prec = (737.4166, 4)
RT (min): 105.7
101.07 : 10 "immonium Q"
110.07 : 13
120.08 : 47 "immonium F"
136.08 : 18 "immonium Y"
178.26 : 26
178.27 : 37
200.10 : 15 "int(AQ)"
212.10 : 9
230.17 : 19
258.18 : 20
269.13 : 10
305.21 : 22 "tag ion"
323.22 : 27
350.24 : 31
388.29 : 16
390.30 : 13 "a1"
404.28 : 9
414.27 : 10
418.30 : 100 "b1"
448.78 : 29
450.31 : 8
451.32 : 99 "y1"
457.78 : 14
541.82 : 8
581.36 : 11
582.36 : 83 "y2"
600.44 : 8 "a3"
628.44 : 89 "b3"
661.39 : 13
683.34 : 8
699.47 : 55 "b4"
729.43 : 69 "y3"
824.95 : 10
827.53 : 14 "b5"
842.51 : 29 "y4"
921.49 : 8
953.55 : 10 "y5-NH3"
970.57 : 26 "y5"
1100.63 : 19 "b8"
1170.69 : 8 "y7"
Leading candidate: (+304.21)-LPLAQSADYGTNLQTVQLFMK(+304.21), probability 99%
Calculated monoisotopic mass: 2945.6182 Da
Precursor mass error: +6.5 ppm
Intensity explained: 69%
Bonds covered: 11 of 20
Protein: Spectrin beta chain, erythrocytic (Sptb, P15508)
Protein's organism: Mus musculus
Order taken from the database: P2-L3, S6-D8, Y9-Q14, T15-V16

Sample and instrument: The sample is from Mus musculus. Conditions of this sample: material: heart. Proteolytic enzyme: trypsin. Fragmentation: HCD; instrument: Orbitrap Fusion Lumos.